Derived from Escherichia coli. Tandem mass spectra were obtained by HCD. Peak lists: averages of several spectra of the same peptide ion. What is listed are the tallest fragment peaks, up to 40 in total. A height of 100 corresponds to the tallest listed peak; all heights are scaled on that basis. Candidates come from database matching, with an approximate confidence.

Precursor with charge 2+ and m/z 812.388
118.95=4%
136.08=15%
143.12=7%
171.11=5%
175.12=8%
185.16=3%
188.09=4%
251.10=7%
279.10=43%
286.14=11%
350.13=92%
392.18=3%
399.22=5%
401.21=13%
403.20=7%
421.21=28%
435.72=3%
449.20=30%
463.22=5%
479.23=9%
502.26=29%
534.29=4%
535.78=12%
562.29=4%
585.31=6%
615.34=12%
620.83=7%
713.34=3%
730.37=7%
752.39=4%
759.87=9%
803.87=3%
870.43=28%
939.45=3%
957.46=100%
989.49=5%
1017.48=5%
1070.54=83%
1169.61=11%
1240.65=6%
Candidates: {"YDAVISGM(cam)DITPER": "99%"}
Modified residues: carbamidomethylation on M8; Molecular formula: C69H110N18O25S; Share of listed intensity explained: 51%; Bonds covered: 9 of 13; Order taken from the database: Y1-D2, S6-M8, P12-E13
What each peak is:
350.13 b3
279.10 b2
449.20 b4
502.26 y4
421.21 a4
136.08 imm. Y
401.21 y3
615.34 y5
286.14 int(DAV)
175.12 y1
730.37 y6
143.12 int(AV-CO)
251.10 a2
399.22 int(DAVI)
171.11 int(AV)
562.29 b5
534.29 a5
713.34 y6-NH3
803.87 p-NH3++